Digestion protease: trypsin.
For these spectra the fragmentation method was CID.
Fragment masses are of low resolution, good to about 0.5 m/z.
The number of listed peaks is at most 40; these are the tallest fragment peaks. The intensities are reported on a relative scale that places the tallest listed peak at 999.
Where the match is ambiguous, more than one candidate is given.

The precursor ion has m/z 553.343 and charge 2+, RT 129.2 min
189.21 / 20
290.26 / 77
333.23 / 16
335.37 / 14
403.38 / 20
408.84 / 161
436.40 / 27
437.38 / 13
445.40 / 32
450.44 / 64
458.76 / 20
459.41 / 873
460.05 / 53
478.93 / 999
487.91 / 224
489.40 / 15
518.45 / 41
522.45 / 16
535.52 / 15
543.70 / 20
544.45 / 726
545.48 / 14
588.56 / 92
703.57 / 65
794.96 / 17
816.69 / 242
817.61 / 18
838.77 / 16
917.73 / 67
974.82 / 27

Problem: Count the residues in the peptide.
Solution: 8 residues in total.

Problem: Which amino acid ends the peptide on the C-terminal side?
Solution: Leucine or isoleucine, symbol L/I.

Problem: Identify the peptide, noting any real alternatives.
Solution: [TMTpro]-AIVDLTGL
Posterior probability: 99%

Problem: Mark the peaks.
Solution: y2 189.21 | y3 290.26 | y5 518.45 | precursor-H2O^2 544.45 | b3 588.56 | b4 703.57 | b5 816.69 | b5 M+1 817.61 | b6 917.73 | b7 974.82